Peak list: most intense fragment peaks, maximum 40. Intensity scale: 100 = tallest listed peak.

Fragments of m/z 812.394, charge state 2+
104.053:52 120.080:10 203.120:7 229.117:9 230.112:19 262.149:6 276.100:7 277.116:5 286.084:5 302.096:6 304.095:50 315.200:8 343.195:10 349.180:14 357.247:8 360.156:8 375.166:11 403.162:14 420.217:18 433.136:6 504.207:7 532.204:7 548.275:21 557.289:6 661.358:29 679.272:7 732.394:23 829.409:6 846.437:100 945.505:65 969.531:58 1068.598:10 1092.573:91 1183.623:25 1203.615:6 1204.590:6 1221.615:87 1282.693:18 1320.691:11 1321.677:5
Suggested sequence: GDMVEFVNALQASSR (99%)
PTMs: none; Theoretical neutral mass: 1622.7723 Da; Intensity explained: 78%; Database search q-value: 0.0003; Order not shown by the fragments: G1-M3, S14-R15
Matched peaks: immonium M 104.053, immonium F 120.080, internal VE 229.117, y_2 262.149, a_3 276.100, internal EF 277.116, b_3-H2O 286.084, b_3 304.095, y_3 349.180, internal MVE 360.156, a_4 375.166, b_4 403.162, y_4 420.217, a_5 504.207, b_5 532.204, y_5 548.275, y_6 661.358, b_6 679.272, y_7 732.394, y_8-NH3 829.409, y_8 846.437, y_9 945.505, y_10 1092.573, y_11-H2O 1203.615, y_11-NH3 1204.590, y_11 1221.615, y_12 1320.691
Apparently also in the isolation window: TGAIVDVPVGEELLGR [z=2] - b_3 230.112, b_4 343.195, b_6 557.289, y_9 969.531, y_10 1068.598, y_11 1183.623, y_12 1282.693

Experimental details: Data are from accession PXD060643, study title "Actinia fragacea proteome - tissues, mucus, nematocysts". Sampled organism(s): Actinia fragacea. Proteins were subjected to digestion with trypsin. Mass spectrometer used: Q Exactive HF.